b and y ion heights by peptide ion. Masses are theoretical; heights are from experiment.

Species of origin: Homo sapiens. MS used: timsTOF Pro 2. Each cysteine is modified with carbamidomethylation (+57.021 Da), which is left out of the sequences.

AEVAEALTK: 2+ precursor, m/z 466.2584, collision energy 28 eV
248.160; 100 y2
860.472; 75 y8
561.324; 74 y5
632.361; 74 y6
371.193; 65 b4
731.430; 65 y7
432.282; 64 y4
361.245; 61 y3

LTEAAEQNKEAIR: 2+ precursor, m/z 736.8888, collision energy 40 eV
486.256; 100 b5
359.240; 85 y3
615.298; 71 b6
858.479; 47 y7
1129.596; 47 y10
616.378; 40 y5
1298.659; 40 b12
730.421; 27 y6
1359.686; 20 y12
1258.639; 16 y11
344.182; 9 b3
488.283; 8 y4
987.522; 8 y8
1058.559; 7 y9

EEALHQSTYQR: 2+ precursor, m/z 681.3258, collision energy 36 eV
654.321; 100 y5
259.092; 94 b2
567.289; 88 y4
782.379; 88 y6
580.273; 84 b5
330.130; 74 b3
1032.522; 70 y8
896.411; 69 b8
919.438; 57 y7
708.331; 52 b6
466.241; 47 y3
795.363; 45 b7
1103.559; 26 y9
1187.533; 15 b10

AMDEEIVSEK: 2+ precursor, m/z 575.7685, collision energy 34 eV
575.340; 100 y5
363.187; 81 y3
704.383; 75 y6
576.197; 54 b5
318.112; 50 b3
948.452; 50 y8
1079.493; 49 y9
462.256; 40 y4
833.425; 25 y7
689.281; 10 b6

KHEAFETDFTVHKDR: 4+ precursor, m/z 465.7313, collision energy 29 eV
451.746; 100 y7++
418.241; 78 y3
555.300; 68 y4
509.259; 65 y8++
290.146; 65 y2
613.309; 58 b5
278.154; 56 y4++
371.680; 49 b6++
624.304; 47 y10++
479.717; 42 b8++
654.368; 36 y5
395.204; 31 b3
466.241; 29 b4
755.416; 27 y6
742.352; 23 b6
559.783; 23 y9++
902.484; 22 y7
553.251; 19 b9++
843.400; 19 b7
1118.559; 19 y9
1017.511; 14 y8

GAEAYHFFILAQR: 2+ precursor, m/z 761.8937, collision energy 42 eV
747.451; 100 y6
894.520; 93 y7
1031.578; 87 y8
629.268; 75 b6
923.405; 70 b8
258.108; 62 b3
776.336; 61 b7
1194.642; 39 y9

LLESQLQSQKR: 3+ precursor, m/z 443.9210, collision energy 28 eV
431.272; 100 y3
487.773; 91 y8++
608.836; 91 y10++
444.257; 87 y7++
759.447; 75 y6
552.294; 75 y9++
518.305; 69 y4
887.506; 65 y7
646.363; 58 y5
684.393; 52 b6
571.309; 51 b5
974.538; 45 y8

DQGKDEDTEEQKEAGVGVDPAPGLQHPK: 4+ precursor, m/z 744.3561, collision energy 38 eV
776.441; 100 y7
1015.943; 53 b19++
880.384; 52 b16++
788.306; 51 b7
530.283; 48 y10++
830.850; 45 b15++
472.769; 44 y9++
1099.988; 40 b21++
1233.567; 34 b24++
679.389; 31 y6
1018.396; 30 b9
388.724; 29 y7++
908.895; 29 b17++
1275.497; 29 b11
889.353; 27 b8
847.478; 27 y8
509.702; 26 b9++
958.429; 26 b18++
944.531; 26 y9
244.093; 24 b2
1147.439; 24 b10
1059.558; 23 y10
574.223; 21 b10++

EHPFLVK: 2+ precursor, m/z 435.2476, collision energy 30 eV
603.386; 100 y5
624.314; 54 b5
506.334; 51 y4
359.265; 50 y3
246.181; 39 y2
511.230; 39 b4
267.109; 37 b2
740.445; 30 y6

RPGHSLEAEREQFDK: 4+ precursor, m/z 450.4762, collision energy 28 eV
254.161; 100 b2
576.270; 89 y9++
676.328; 88 y11++
821.895; 68 y14++
311.183; 67 b3
632.812; 60 y10++
448.242; 59 b4
1151.533; 55 y9
848.437; 53 b8
822.410; 29 y6
666.309; 23 y5

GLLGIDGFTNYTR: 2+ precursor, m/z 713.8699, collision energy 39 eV
1143.543; 100 y10
858.410; 97 y7
773.419; 90 b8
973.437; 89 y8
284.197; 70 b3
439.230; 69 y3
553.273; 65 y4
654.321; 62 y5
341.218; 60 b4
1086.521; 40 y9
801.389; 35 y6
1256.627; 7 y11